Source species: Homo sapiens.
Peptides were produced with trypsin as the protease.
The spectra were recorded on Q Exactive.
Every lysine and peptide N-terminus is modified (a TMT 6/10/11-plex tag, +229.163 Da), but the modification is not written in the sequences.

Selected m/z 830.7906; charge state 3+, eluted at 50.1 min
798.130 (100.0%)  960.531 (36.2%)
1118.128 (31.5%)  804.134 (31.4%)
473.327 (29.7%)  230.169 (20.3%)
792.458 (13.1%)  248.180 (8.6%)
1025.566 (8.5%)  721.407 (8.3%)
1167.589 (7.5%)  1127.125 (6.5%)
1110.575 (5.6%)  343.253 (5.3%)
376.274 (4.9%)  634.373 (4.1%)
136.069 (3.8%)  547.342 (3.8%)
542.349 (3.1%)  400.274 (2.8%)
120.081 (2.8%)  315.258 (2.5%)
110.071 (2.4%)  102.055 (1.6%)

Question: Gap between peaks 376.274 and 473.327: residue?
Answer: Observed difference: 97.053. Matching residue: proline (P). Residue mass: 97.053.

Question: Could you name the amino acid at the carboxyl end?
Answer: K, lysine.

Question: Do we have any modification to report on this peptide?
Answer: Yes, this peptide carries phosphorylation on S14.

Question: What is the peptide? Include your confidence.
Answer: LGFSSPYEGVLNKS(ph)PK, high

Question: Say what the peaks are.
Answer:
immonium E	102.055
immonium F	120.081
whole tag	230.169
a1	315.258
b1	343.253
y1	376.274
b2	400.274
y2	473.327
y3-H3PO4	542.349
b3	547.342
b4	634.373
b5	721.407
precursor-H3PO4³⁺	798.130
b14-H3PO4²⁺	960.531
y15-H3PO4²⁺	1025.566
b9	1167.589

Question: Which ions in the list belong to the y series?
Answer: y1 and y2.